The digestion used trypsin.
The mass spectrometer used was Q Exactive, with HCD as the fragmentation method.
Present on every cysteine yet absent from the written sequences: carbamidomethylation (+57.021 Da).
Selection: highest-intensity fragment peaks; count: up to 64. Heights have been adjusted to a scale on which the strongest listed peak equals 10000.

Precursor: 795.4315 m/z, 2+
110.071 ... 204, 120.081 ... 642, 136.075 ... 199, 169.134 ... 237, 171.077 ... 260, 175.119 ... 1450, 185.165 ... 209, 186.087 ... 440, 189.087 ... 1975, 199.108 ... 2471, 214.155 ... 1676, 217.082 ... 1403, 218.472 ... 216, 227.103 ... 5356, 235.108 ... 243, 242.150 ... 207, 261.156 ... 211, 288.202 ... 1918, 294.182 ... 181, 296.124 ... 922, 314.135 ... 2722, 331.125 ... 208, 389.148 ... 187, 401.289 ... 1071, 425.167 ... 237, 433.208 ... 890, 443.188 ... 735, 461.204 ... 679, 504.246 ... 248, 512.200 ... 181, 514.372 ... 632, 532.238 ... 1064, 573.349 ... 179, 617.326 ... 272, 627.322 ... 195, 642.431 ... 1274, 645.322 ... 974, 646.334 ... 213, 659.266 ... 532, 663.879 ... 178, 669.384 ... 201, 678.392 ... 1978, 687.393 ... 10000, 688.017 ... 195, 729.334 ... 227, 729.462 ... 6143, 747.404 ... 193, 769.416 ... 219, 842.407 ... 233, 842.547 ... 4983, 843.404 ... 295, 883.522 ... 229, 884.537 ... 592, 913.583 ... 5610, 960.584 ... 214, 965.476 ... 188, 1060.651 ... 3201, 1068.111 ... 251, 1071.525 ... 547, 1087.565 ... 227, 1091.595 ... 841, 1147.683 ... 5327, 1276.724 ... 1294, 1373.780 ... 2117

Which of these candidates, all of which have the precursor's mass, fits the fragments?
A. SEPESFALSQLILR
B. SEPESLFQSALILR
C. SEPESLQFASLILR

The peptide is SEPESFALSQLILR (A). Ion matches (b and y): 15 for A, 11 for B and 11 for C.

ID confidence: 99%
Peak annotations: 687.393: y12^2+, 729.462: y6, 913.583: y8, 227.103: EP internal, 1147.683: y10, 842.547: y7, 1060.651: y9, 314.135: b3, 199.108: EP-CO internal, 1373.780: y12, 678.392: y12-H2O^2+, 189.087: a2, 288.202: y2, 214.155: QL-CO internal, 175.119: y1, 217.082: b2, 1276.724: y11, 642.431: y5, 401.289: y3, 532.238: PESFA internal, 645.322: PESFAL internal, 296.124: b3-H2O, 461.204: PESF internal, 120.081: imm F, 514.372: y4, 659.266: b6-H2O, 235.108: SF internal, 425.167: b4-H2O, 242.150: QL internal, 512.200: b5-H2O